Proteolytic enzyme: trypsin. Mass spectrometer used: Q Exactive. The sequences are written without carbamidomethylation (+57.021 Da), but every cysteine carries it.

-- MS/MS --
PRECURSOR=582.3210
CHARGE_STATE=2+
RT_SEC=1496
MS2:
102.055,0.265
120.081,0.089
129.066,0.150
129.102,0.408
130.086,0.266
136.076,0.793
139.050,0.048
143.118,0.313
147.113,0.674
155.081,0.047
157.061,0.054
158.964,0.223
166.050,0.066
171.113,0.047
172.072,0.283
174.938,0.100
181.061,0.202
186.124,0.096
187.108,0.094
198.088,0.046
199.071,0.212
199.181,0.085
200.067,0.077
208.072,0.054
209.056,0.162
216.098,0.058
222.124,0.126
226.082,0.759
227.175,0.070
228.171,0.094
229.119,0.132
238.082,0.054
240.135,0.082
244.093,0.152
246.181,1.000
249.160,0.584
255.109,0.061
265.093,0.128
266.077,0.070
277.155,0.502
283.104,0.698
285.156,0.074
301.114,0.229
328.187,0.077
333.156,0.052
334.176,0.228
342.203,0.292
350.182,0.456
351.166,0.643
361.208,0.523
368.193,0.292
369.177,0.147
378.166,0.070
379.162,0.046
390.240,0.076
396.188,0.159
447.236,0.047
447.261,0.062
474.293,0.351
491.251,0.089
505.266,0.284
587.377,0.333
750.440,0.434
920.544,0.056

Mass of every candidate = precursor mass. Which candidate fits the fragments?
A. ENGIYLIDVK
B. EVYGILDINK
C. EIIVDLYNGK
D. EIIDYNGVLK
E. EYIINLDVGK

Option A: ENGIYLIDVK. Totals of matched b and y ions: 9 for A, 2 for B, 1 for C, 1 for D and 1 for E.

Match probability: 99%
Interpreted peaks: 102.055 is a1+; 129.102 is y1-H2O+; 130.086 is y1-NH3+; 136.076 is immonium Y; 143.118 is internal-GI-CO; 147.113 is y1+; 171.113 is internal-GI; 172.072 is internal-NG; 199.181 is internal-LI-CO; 216.098 is a2+; 226.082 is b2-H2O+; 227.175 is internal-LI; 228.171 is y2-H2O+; 229.119 is internal-ID; 244.093 is b2+; 246.181 is y2+; 249.160 is internal-IY-CO; 277.155 is internal-IY; 283.104 is b3-H2O+; 285.156 is internal-NGI; 301.114 is b3+; 328.187 is internal-IDV; 334.176 is internal-GIY; 342.203 is internal-LID; 361.208 is y3+; 390.240 is internal-IYL; 396.188 is b4-H2O+; 447.261 is internal-GIYL; 474.293 is y4+; 505.266 is internal-YLID; 587.377 is y5+; 750.440 is y6+; 920.544 is y8+